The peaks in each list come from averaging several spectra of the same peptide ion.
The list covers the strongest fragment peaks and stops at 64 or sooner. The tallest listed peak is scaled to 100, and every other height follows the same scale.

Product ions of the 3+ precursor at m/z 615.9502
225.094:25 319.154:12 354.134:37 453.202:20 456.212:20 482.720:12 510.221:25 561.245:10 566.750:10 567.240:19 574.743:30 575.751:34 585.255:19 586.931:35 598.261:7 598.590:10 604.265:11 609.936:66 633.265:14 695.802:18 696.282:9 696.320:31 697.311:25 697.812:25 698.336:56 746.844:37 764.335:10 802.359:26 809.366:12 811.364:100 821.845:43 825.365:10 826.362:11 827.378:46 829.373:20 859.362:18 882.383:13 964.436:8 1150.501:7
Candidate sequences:
  SHEVKDEGHEIEHDGK, probability 99%
Chemical formula: C76H116N24O30; Share of listed intensity explained: 90%; Bond coverage: 14 of 15; Order not fixed by the main ion series: G15-K16
Marked peaks: y3 at 319.154; y4 at 456.212; y5 at 585.255; y6 at 698.336; y7 at 827.378; y8 at 964.436; y8++ at 482.720; y10 at 1150.501; y10++ at 575.751; y11++ at 633.265; y12++ at 697.311; y13++ at 746.844; y14++ at 811.364; y15+++ at 586.931; b2 at 225.094; b3 at 354.134; b4 at 453.202; b6 at 696.320; b7 at 825.365; b8 at 882.383; b9++ at 510.221; b10++ at 574.743; b12++ at 695.802; b13++ at 764.335; b14++ at 821.845; y5-H2O at 567.240; y7-H2O at 809.366; y10-H2O++ at 566.750; y14-H2O++ at 802.359; prec-H2O+++ at 609.936; y12++ 13C at 697.812

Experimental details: Sample source (organism): Zea mays. The technique used to fragment the peptides was CID.